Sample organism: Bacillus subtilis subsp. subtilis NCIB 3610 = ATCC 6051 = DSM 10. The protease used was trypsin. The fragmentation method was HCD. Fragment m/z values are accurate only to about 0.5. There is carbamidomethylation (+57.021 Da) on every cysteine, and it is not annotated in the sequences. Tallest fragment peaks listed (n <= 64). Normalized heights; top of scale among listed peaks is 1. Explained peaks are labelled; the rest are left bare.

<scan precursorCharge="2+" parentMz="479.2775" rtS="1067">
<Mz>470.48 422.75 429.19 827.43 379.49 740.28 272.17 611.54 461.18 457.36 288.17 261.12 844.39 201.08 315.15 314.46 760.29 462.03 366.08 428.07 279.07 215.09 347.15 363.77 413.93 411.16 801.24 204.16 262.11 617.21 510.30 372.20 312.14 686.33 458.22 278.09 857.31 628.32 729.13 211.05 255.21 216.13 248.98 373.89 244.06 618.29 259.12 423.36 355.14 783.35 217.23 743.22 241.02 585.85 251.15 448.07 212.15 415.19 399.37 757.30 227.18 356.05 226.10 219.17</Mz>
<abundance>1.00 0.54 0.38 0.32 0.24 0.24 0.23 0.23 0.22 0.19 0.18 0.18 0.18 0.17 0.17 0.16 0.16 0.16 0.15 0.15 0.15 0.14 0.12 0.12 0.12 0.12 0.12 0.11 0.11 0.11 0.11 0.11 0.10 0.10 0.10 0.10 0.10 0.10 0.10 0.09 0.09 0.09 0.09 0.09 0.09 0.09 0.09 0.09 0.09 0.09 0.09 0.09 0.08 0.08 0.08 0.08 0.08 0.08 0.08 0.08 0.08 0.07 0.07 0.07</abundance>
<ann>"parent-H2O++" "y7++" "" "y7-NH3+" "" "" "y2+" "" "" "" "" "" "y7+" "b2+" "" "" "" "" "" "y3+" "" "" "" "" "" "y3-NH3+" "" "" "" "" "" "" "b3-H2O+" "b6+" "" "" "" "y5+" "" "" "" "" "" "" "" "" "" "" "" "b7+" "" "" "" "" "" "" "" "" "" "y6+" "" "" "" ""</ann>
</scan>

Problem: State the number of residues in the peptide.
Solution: 8 residues long.

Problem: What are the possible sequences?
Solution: LSETVRPR
Probability: 0.99

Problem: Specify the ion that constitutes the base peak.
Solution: The peak at m/z 470.48 is parent-H2O++: the whole peptide after loss of water.

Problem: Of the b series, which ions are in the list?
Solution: b2, b6 and b7.

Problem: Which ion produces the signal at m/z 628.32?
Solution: Assignment for m/z 628.32: y5+, i.e. the last 5 residues (TVRPR), charge 1+.